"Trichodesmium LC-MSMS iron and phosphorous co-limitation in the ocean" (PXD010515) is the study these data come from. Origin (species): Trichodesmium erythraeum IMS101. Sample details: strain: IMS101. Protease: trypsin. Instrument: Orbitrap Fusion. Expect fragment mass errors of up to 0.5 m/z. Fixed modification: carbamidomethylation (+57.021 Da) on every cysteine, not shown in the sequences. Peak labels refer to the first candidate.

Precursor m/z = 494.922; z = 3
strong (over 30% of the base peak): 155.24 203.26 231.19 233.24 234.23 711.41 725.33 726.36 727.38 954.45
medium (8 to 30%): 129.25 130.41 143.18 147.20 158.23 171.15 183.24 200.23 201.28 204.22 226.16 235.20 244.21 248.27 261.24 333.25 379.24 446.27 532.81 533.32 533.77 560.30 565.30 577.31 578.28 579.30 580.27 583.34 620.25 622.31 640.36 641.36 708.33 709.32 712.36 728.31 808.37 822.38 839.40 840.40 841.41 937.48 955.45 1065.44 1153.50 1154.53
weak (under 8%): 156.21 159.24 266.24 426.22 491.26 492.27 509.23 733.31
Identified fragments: 147.20 is y1 | 333.25 is y2 | 446.27 is y3 | 583.34 is y4 | 640.36 is y5 | 711.41 is y6 | 840.40 is y7 | 954.45 is y8 | 1153.50 is y10 | 577.31 is y10²⁺ | 231.19 is b2 | 565.30 is y4-H2O | 622.31 is y5-H2O | 937.48 is y8-NH3 | 532.81 is y9-H2O²⁺ | 203.26 is a2 | 641.36 is y5 iso1 | 712.36 is y6 iso1 | 841.41 is y7 iso1 | 955.45 is y8 iso1 | 1154.53 is y10 iso1
Potential peptides:
1) VMVAQNEAGHLWK (99%)
Mods: none
Molecular formula: C66H103N19O18S
Matched intensity: 36%
Bonds covered: 10 of 12
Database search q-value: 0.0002
Organism: Trichodesmium erythraeum